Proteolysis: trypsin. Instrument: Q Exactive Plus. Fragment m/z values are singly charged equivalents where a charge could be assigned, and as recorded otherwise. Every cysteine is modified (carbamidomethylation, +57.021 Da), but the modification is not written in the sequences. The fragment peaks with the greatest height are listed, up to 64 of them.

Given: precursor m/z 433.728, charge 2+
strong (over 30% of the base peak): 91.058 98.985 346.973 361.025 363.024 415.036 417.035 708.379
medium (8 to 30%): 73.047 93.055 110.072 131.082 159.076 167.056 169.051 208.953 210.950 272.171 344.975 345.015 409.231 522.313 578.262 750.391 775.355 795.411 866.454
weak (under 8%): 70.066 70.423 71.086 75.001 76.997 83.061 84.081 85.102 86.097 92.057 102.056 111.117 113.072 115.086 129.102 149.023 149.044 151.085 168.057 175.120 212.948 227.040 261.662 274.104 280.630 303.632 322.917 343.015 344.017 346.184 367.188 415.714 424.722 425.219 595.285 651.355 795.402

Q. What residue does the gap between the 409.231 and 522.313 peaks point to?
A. Between the peaks lies a gap of 113.082, matching leucine or isoleucine (L/I), for which the residue mass is 113.084.

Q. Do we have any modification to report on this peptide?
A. The answer is no.

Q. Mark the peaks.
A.
- 175.120: y1
- 272.171: y2
- 409.231: y3
- 522.313: y4
- 261.662: y4++
- 651.355: y5
- 708.379: y6
- 795.411: y7
- 159.076: b2
- 595.285: b6
- 346.184: y6-NH3++
- 131.082: a2
- 424.722: parent-H2O++
- 425.219: parent-NH3++
- 866.454: parent
- 274.104: int. SGE
- 70.066: imm(P)
- 86.097: imm(L/I)
- 102.056: imm(E)
- 110.072: imm(H)

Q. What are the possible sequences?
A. ASGELHPR
Confidence: 99%

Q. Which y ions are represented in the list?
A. y1, y2, y3, y4, y5, y6 and y7.

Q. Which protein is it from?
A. Isoleucine--tRNA ligase (ileS, Q9HVM4), residues 484 to 491.

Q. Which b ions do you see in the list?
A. b2 and b6.